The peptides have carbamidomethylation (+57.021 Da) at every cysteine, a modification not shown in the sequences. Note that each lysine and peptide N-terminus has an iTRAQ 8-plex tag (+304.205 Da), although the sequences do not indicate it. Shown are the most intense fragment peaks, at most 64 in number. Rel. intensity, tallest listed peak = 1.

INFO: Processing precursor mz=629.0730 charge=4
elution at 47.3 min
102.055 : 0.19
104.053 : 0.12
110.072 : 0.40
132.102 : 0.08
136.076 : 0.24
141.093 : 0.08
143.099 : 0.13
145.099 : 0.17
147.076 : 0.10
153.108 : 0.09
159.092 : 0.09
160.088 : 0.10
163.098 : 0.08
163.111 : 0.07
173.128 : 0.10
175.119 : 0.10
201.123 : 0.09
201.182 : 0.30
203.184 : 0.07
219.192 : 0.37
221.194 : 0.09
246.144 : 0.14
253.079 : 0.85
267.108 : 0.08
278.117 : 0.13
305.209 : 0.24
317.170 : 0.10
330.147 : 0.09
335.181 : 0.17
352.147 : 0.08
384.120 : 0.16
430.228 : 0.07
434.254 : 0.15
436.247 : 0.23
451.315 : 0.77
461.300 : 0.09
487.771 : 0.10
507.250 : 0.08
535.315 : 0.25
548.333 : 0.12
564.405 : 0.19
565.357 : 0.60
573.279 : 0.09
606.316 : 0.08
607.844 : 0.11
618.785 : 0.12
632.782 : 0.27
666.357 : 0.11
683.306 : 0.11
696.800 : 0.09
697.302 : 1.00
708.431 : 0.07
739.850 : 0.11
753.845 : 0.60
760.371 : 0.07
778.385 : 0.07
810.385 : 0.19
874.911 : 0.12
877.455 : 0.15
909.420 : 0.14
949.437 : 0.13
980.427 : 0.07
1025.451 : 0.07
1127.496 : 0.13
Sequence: ECEEQFHEIIESINK
Match probability: 0.99
Runners-up: n/a
Mods: only the fixed ones | Molecular formula: C95[13C]14H173N27[15N]2O36S | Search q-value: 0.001 | Neutral mass: 2512.263 Da
Peaks accounted for: 102.055 is imm(E); 110.072 is imm(H); 434.254 is b1; 451.315 is y1; 548.333 is y2-NH3; 565.357 is y2; 632.782 is b7++; 697.302 is b8++; 753.845 is b9++; 810.385 is b10++; 874.911 is b11++; 909.420 is b12-H2O++; 980.427 is b5; 1127.496 is b6

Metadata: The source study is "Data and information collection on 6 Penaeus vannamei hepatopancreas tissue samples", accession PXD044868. Sample origin: Penaeus vannamei. Enzyme used for proteolysis: trypsin. Measurements were performed with Q Exactive HF as the instrument.